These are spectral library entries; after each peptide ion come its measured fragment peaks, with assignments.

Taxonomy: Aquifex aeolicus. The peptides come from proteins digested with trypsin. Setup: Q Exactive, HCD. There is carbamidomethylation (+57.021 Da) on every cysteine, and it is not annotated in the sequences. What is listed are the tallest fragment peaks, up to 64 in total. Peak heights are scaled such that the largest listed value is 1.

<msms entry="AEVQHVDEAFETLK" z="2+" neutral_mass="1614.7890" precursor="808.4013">
<mz_values>173.091 201.070 201.087 211.107 228.134 237.133 248.113 249.098 260.197 266.124 277.118 300.154 317.182 338.183 361.245 365.190 428.213 472.275 490.288 537.280 563.760 565.274 594.798 636.346 637.356 649.820 658.829 664.338 678.808 690.844 708.365 727.387 772.883 777.888 779.369 788.354 790.879 799.395 799.891 828.353 837.433 908.409 911.385 929.398 952.461 979.452 1042.488 1051.529 1060.505 1085.477 1098.495 1126.519 1170.561 1188.587 1214.536 1255.567 1256.554 1299.631 1316.641 1338.589 1339.597 1356.608 1451.682 1469.684</mz_values>
<intensity_values>0.200 0.072 0.878 0.078 0.330 0.129 0.063 0.106 0.268 0.080 0.085 0.268 0.128 0.061 0.410 0.131 0.128 0.077 0.176 0.330 0.096 0.477 0.750 0.138 0.159 0.391 0.081 0.432 0.091 0.098 0.519 0.072 0.061 0.065 0.201 0.062 0.071 0.105 0.240 0.071 0.272 0.174 0.072 0.100 0.938 0.443 0.074 0.899 0.089 0.099 0.064 0.257 0.093 1.000 0.061 0.278 0.157 0.239 0.120 0.136 0.164 0.135 0.080 0.084</intensity_values>
<annotation>"a2" "" "b2" "" "int VQ" "int HV" "" "" "y2" "int QH" "int FE" "b3" "" "" "y3" "int VQH" "b4" "y4-H2O" "y4" "a5" "b10²⁺" "b5" "y10²⁺" "a6" "y5" "y11-H2O²⁺" "y11²⁺" "b6" "b12²⁺" "" "y12²⁺" "" "y13²⁺" "" "b7" "" "" "precursor-H2O²⁺" "precursor-NH3²⁺" "" "y7" "b8" "" "" "y8" "b9" "" "y9" "" "" "" "b10" "" "y10" "" "b11" "" "y11-NH3" "y11" "b12-H2O" "b12-NH3" "b12" "b13-H2O" "b13"</annotation>
</msms>
Est. probability: 99%

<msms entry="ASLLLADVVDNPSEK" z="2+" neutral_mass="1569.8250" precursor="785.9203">
<mz_values>159.076 173.129 185.165 193.098 199.180 201.123 213.159 221.092 227.174 244.166 254.150 258.145 260.105 263.141 272.160 276.156 279.133 296.195 298.179 298.212 314.207 333.176 334.175 340.222 357.250 367.234 373.208 385.245 399.224 409.281 427.291 442.227 456.276 460.241 470.334 480.318 488.235 498.328 532.266 557.259 569.366 571.417 574.283 589.285 672.299 684.397 689.308 690.323 692.364 714.352 767.401 770.330 783.457 788.379 877.420 887.446 927.448 985.451 1002.474 1073.509 1105.431 1123.429 1186.595 1299.670</mz_values>
<intensity_values>0.044 0.042 0.055 0.077 0.121 0.066 0.049 0.066 0.155 0.053 0.653 0.065 0.037 0.051 0.500 0.053 0.050 0.062 0.035 0.052 0.085 0.078 0.043 0.079 0.133 0.139 0.200 0.397 0.046 0.073 0.042 0.038 0.056 0.500 0.058 0.078 0.055 0.124 0.049 0.056 0.038 0.037 0.267 0.045 0.042 0.062 0.240 0.041 0.100 0.046 0.045 0.045 0.056 0.372 0.057 0.273 0.046 0.062 0.584 1.000 0.045 0.062 0.590 0.142</intensity_values>
<annotation>"b2" "int SL-CO" "" "" "int LL-CO" "int SL" "" "" "int LL" "a3" "b3-H2O" "y2-H2O" "" "" "b3" "y2" "" "int SLL-H2O" "" "int LLA" "int SLL" "" "" "" "a4" "b4-H2O" "" "b4" "int LADV" "" "int SLLL" "y4-H2O" "" "y4" "a5" "b5-H2O" "" "b5" "" "y5-NH3" "b6" "" "y5" "" "" "b7" "y6" "" "" "" "" "" "b8" "y7" "" "y8" "" "y9-NH3" "y9" "y10" "" "" "y11" "y12"</annotation>
</msms>
Est. probability: 99%

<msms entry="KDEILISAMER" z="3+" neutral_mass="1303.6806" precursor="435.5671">
<mz_values>158.092 159.091 171.112 175.119 177.103 182.128 185.128 185.165 199.180 201.123 204.576 208.952 210.123 210.950 212.947 215.139 221.129 231.113 238.118 243.112 244.092 244.130 244.167 249.123 268.166 286.668 288.134 302.377 305.160 311.138 320.920 322.188 322.915 335.192 346.971 357.214 358.160 373.172 385.186 417.034 420.705 426.705 469.231 482.260 485.249 499.232 506.240 543.297 548.250 571.333 572.332 593.271 599.342 632.317 642.395 684.416 686.412 701.374 706.354 743.343 755.354 772.376 774.394 828.415</mz_values>
<intensity_values>0.068 0.055 0.093 0.540 0.057 0.067 0.071 0.079 0.107 0.099 0.054 0.087 0.213 0.286 0.169 0.082 0.177 0.083 0.354 0.179 0.070 0.076 0.073 0.075 0.055 0.082 0.070 0.055 0.103 0.055 0.056 0.443 0.097 0.074 0.062 0.102 0.074 0.064 0.093 0.161 0.085 0.320 0.060 0.144 0.440 0.059 0.133 0.058 0.082 0.075 0.104 0.617 0.234 0.532 0.087 0.062 0.144 0.128 0.126 0.251 0.124 1.000 0.117 0.066</intensity_values>
<annotation>"y1-NH3" "" "" "y1" "" "" "" "" "" "" "" "" "" "" "" "" "" "" "" "" "" "b2" "" "" "" "" "y5-H2O²⁺" "" "" "" "" "" "" "" "" "" "int DEI" "b3" "" "" "" "" "b4-NH3" "" "" "" "y4" "" "" "" "" "y5" "b5" "" "" "" "" "" "y6" "" "" "" "" ""</annotation>
</msms>
Est. probability: 99%